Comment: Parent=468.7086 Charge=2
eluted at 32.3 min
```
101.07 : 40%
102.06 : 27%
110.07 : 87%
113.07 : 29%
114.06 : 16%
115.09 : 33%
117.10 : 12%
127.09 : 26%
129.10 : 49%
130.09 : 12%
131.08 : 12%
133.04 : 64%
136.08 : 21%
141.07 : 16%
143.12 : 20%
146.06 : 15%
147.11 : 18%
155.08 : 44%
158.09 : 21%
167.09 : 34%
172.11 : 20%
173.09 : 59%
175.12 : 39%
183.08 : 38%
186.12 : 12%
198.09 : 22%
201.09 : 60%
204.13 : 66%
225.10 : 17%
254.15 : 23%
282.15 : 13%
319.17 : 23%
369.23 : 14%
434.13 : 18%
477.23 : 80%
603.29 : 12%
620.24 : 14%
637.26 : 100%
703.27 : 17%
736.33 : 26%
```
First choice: EAVC[Carbamidomethyl]GTDGK (prob. 0.99)
Modifications: carbamidomethylation on C4; Molecular formula: C36H61N11O16S; Monoisotopic mass: 935.4018 Da; Precursor mass error: +0.9 ppm; Matched intensity: 53%; Bonds covered: 6 of 8; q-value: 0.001; Organism: Homo sapiens; Specificity: one end was not made by the enzyme; Residues whose order the peaks leave open: E1-A2, G5-T6
Interpreted peaks: a1 = 102.06; y1-H2O = 129.10; y1-NH3 = 130.09; imm C(cam) = 133.04; y1 = 147.11; a2 = 173.09; b2-H2O = 183.08; y2-H2O = 186.12; b2 = 201.09; y2 = 204.13; b3-H2O = 282.15; y3 = 319.17; internal C[Carbamidomethyl]GTD = 434.13; y5 = 477.23; y6-NH3 = 620.24; y6 = 637.26; y7 = 736.33

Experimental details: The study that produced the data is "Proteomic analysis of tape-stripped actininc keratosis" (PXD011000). Source organism: Homo sapiens. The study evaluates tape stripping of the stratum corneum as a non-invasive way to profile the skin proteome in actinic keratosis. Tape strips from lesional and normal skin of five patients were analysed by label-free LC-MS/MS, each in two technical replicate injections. Sample conditions: material: skin stratum corneum (tape strip); clinical group: actinic keratosis lesion. Digestion was done with trypsin. Fragmentation: HCD; instrument: Q Exactive.